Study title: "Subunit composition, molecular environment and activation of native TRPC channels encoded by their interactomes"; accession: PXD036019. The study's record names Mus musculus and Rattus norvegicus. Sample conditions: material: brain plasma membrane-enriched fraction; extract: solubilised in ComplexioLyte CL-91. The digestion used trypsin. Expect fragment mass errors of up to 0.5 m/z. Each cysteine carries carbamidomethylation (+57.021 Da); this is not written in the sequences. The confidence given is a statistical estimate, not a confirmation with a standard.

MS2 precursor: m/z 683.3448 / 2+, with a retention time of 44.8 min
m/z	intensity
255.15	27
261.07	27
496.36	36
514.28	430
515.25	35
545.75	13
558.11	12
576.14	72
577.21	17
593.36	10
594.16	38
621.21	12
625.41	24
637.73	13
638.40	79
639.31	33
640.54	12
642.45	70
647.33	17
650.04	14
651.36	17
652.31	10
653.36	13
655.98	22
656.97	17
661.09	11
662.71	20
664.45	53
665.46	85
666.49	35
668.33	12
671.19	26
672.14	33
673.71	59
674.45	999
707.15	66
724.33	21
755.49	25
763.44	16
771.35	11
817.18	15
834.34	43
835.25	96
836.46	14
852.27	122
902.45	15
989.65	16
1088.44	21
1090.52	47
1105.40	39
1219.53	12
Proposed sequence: QFTSM[+15.9949]LQPGVNK
Confidence: 99%
Formula: C59H96N16O19S
Calculated monoisotopic mass: 1364.6758 Da
Mass error: -0.6 ppm
Explained intensity: 72%
Bonds covered: 5 of 11
Precursor neutral mass: 1364.675 Da
Peak identities: y2 at 261.07, y5 at 514.28, y6 at 642.45, y7 at 755.49, y10 at 1090.52, b6 at 724.33, b7 at 852.27, b10 at 1105.40, y5-18 at 496.36, y6-17 at 625.41, b5-17 at 594.16, b6-17 at 707.15, b7-18 at 834.34, b7-17 at 835.25, b10-17 at 1088.44, precursor-18^2+ at 674.45, y5 isotope at 515.25